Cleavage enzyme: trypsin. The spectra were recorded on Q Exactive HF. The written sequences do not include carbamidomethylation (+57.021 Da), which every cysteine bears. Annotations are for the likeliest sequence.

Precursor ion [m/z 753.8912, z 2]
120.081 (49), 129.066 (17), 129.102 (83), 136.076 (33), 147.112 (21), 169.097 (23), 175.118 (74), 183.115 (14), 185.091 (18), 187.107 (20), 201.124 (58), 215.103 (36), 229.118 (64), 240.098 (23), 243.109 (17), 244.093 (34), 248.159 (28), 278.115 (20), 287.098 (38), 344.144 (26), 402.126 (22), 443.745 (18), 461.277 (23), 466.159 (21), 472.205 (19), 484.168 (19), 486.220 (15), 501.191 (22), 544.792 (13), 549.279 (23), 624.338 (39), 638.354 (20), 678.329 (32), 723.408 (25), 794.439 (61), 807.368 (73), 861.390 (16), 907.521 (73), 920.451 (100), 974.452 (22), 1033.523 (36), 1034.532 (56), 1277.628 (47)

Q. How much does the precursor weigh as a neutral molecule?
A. Using (m/z − 1.00728) × 2, the mass is 1505.768 Da.

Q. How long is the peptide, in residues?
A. Number of residues: 14.

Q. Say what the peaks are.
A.
y1	147.112
y2	248.159
y4	461.277
y5	624.338
y6	723.408
y7	794.439
y8	907.521
b2	215.103
b5	501.191
y1-H2O	129.102
b5-NH3	484.168
a2	187.107
int DGN	287.098
int DGND	402.126
imm Y	136.076

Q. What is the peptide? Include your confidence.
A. VDGNDVLAVYNVTK 99%

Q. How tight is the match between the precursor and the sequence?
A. Against the calculated m/z of 753.8936, the error is -3.1 ppm.